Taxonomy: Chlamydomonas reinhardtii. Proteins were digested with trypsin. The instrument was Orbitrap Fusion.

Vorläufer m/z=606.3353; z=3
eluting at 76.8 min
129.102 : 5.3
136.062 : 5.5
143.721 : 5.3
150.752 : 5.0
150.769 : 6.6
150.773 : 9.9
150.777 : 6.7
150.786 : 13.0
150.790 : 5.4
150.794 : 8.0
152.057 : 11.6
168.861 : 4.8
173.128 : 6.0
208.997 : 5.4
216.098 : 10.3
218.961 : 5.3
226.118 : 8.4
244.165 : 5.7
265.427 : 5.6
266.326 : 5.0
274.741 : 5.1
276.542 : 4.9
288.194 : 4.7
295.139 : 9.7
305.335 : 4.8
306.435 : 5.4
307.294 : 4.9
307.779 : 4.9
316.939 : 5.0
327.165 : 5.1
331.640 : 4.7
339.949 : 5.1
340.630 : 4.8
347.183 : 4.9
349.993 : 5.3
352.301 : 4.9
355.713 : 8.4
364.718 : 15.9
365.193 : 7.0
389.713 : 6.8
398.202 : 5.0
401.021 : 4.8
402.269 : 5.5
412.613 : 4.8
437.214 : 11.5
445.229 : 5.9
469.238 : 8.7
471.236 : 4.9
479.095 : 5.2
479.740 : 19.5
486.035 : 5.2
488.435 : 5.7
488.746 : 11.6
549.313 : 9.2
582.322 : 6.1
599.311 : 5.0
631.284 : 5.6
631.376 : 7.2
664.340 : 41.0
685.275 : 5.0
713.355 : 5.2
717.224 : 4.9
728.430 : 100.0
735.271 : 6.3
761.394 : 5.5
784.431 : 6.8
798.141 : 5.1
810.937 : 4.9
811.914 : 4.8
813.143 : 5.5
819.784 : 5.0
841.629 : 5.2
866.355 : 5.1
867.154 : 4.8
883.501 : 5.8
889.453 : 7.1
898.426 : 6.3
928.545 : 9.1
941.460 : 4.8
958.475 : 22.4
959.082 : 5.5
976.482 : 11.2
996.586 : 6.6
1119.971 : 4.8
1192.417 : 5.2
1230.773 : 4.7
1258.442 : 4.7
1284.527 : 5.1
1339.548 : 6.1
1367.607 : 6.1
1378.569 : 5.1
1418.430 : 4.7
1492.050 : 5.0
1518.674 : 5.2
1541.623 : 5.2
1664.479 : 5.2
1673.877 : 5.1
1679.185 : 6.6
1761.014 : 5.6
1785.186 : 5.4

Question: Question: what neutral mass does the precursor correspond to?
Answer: Applying (m/z − 1.00728) × 3 yields 1815.984 Da.

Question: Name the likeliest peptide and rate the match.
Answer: NIHALDPQSIPTQAALK 99%

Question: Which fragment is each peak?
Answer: y1-H2O = 129.10; internal PTQ = 327.17; b3-H2O = 347.18; y7-H2O++ = 355.71; y7++ = 364.72; b3 = 365.19; internal PTQA = 398.20; y4 = 402.27; internal HALD = 437.21; b8++ = 445.23; internal PTQAA = 469.24; b9-H2O++ = 479.74; b9++ = 488.75; b5 = 549.31; internal PTQAAL = 582.32; y6 = 631.38; b6 = 664.34; y7 = 728.43; b7 = 761.39; b8 = 889.45; y9 = 928.55; b9-H2O = 958.48; b9 = 976.48

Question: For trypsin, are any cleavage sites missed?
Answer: Missed sites: 0.